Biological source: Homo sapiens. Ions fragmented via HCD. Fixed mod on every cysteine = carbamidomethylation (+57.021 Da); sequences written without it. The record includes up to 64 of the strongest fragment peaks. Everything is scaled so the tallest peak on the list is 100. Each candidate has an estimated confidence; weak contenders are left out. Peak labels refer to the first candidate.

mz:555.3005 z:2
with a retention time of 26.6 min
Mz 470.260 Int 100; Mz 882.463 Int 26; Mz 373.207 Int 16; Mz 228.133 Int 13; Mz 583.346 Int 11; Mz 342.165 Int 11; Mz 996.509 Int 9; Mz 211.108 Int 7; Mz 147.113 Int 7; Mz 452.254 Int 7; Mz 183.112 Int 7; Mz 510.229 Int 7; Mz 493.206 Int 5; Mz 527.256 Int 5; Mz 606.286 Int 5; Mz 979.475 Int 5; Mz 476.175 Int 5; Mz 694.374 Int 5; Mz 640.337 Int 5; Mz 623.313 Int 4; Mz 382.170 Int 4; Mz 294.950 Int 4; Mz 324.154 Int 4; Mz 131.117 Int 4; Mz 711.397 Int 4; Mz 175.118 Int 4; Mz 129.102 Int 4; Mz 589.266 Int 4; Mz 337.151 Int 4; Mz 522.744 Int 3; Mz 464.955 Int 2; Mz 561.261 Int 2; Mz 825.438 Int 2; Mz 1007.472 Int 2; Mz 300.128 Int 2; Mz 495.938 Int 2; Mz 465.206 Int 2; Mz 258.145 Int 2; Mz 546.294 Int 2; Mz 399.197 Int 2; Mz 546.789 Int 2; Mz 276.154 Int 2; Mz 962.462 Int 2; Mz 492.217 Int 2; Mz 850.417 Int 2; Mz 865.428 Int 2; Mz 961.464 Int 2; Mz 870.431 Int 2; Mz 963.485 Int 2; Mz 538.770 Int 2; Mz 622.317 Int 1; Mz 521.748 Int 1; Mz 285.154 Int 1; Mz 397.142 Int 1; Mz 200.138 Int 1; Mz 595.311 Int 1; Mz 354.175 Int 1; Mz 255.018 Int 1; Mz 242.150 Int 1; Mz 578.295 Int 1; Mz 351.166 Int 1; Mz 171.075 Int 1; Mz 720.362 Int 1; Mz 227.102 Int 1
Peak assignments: y1 +K = 147.113 | y2 +E = 276.154 | y3 +P = 373.207 | y4 +P = 470.260 | y5 +L = 583.346 | y6 +Q = 711.397 | y7 +N = 825.438 | y8 +G = 882.463 | y9 +N = 996.509 | b2 +LN = 228.133 | b3 +G = 285.154 | b4 +N = 399.197 | b5 +Q = 527.256 | b6 +L = 640.337 | b9 +PPE = 963.485 | y1-H2O = 129.102 | y2-H2O = 258.145 | y4-H2O = 452.254 | y6-NH3 = 694.374 | y9-NH3 = 979.475 | b2-NH3 = 211.108 | b4-NH3 = 382.170 | b5-NH3 = 510.229 | b6-NH3 = 623.313 | b7-NH3 = 720.362 | a2 = 200.138 | precursor-H2O++ = 546.294 | precursor-NH3++ = 546.789 | internal PE = 227.102 | internal QL = 242.150 | internal GNQ = 300.128 | internal PPE = 324.154
Proposed peptides:
1. LNGNQLPPEK, near certain, 99%
PTMs: none
Chemical formula: C48H80N14O16
Monoisotopic mass: 1108.5877 Da
Mass error: -1.1 ppm
Intensity explained: 75%
Backbone bonds with an ion: 9 of 9
Source protein: RING finger and SPRY domain-containing protein 1 (RSPRY1, Q96DX4)
Location: 443-452
Species: Homo sapiens
Measured neutral mass: 1108.586 Da
Order taken from the database: none